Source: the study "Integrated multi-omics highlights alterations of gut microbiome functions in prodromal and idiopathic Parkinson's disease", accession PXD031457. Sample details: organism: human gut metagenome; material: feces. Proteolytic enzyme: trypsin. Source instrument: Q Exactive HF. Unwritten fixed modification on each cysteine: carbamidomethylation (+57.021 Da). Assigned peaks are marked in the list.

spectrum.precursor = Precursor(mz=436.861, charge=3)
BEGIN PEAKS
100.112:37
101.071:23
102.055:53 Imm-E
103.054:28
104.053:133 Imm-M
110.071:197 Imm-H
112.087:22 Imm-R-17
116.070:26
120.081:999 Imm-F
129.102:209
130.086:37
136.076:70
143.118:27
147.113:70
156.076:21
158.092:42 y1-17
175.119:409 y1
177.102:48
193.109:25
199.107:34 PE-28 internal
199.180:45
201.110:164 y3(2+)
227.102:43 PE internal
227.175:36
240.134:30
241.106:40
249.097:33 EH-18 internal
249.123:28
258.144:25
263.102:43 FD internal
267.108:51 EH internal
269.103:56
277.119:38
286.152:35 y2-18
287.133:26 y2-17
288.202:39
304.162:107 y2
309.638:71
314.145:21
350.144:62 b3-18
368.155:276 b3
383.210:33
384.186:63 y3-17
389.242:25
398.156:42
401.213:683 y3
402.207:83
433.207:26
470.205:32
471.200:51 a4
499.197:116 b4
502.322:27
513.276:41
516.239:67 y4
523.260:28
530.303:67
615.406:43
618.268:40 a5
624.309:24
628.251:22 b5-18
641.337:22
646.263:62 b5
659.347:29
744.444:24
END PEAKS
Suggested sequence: TEHMFFDPER (99%)
Chemical formula: C58H81N15O18S
Monoisotopic mass: 1307.5605 Da
Intensity explained: 71%
Observed mass: 1307.561 Da